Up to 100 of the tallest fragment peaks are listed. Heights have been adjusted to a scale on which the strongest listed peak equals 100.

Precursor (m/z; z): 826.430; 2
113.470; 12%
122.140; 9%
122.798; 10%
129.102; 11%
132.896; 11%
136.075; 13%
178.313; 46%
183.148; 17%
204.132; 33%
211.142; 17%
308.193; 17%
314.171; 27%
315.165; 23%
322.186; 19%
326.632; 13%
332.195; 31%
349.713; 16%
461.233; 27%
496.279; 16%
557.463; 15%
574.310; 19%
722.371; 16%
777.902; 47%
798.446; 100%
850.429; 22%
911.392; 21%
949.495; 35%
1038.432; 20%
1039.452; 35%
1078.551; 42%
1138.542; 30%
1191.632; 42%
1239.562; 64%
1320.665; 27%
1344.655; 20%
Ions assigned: 204.132 y2 +GK | 332.195 y3 +Q | 461.233 y4 +E | 574.310 y5 +I | 1344.655 y12 | 777.902 y14++ +PI | 308.193 b3 +PPI | 722.371 b7 | 850.429 b8 +Q | 949.495 b9 +V | 1078.551 b10 +E | 1191.632 b11 +I | 1320.665 b12 +E | 129.102 y1-H2O | 315.165 y3-NH3 | 183.148 int(PI-CO) | 211.142 int(PI)
Interpretation: PPIGEEVQVEIEQGK
Confidence: confident
Theoretical neutral mass: 1650.8465 Da; Share of listed intensity explained: 48%; Bonds covered: 9 of 14; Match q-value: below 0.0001; Observed mass: 1650.845 Da

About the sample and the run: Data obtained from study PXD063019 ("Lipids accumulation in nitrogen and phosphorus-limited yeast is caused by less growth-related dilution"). Species in the dataset: Yarrowia lipolytica and Rhodotorula toruloides. Sample conditions: strain: IFO0880; material: cells; method: label-free data-dependent acquisition, Orbitrap Fusion Lumos. The digestion used trypsin. Ion dissociation was performed by HCD.